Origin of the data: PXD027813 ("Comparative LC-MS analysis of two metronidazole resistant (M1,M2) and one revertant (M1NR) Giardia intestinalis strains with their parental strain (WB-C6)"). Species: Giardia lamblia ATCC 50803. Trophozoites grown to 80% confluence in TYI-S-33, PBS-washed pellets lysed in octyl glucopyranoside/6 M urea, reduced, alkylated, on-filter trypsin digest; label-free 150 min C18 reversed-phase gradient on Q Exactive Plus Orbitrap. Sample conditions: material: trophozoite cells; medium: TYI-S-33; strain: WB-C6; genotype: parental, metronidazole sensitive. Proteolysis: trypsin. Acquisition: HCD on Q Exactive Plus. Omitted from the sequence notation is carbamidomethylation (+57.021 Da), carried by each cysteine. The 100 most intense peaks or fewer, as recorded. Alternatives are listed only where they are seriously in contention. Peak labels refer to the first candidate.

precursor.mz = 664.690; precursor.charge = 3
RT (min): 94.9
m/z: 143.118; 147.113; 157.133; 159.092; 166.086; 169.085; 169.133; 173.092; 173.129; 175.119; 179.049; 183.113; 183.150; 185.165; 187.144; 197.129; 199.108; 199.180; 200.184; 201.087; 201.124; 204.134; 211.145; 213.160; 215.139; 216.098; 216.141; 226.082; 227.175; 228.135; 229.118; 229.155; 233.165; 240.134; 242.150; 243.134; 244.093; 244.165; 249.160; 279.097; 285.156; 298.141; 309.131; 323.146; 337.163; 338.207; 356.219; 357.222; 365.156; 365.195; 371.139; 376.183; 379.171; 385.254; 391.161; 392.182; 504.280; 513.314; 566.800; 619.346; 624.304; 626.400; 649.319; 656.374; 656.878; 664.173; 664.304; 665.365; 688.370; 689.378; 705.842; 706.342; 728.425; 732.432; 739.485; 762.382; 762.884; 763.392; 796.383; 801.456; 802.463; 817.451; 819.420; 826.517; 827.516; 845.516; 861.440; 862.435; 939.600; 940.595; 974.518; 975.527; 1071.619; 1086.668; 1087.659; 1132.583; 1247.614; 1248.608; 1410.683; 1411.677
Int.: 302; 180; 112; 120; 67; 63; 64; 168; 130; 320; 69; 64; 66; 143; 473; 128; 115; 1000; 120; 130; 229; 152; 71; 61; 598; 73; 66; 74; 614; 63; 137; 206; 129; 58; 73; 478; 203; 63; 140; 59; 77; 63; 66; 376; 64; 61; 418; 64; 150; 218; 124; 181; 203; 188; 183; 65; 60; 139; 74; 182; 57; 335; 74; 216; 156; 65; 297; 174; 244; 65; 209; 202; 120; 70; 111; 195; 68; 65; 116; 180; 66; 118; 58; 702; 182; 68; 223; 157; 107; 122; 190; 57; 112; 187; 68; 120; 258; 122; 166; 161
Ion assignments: y1+ at 147.113, y2+ at 204.134, y4+ at 376.183, y5+ at 504.280, y8+ at 861.440, y9+ at 974.518, y11+ at 1132.583, y11++ at 566.800, y12+ at 1247.614, y12++ at 624.304, y13+ at 1410.683, y13++ at 705.842, y14++ at 762.382, b2+ at 227.175, b3+ at 356.219, y7-NH3++ at 365.195, b3-H2O+ at 338.207, a2+ at 199.180, internal IYD at 392.182, a2+ isotope at 200.184, b3+ isotope at 357.222, y13++ isotope at 706.342, y14++ isotope at 762.884, y14++ 2nd isotope at 763.392, y9+ isotope at 975.527, y12+ isotope at 1248.608, y13+ isotope at 1411.677
Best candidate: LIEIIYDSAIDEIKGDGK (99%)
PTMs: none
Theoretical neutral mass: 1991.0463 Da
Intensity explained: 32%
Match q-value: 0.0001
Species: Giardia intestinalis
Precursor neutral mass: 1991.048 Da
Order not shown by the fragments: S8-A9, D11-I13, G15-D16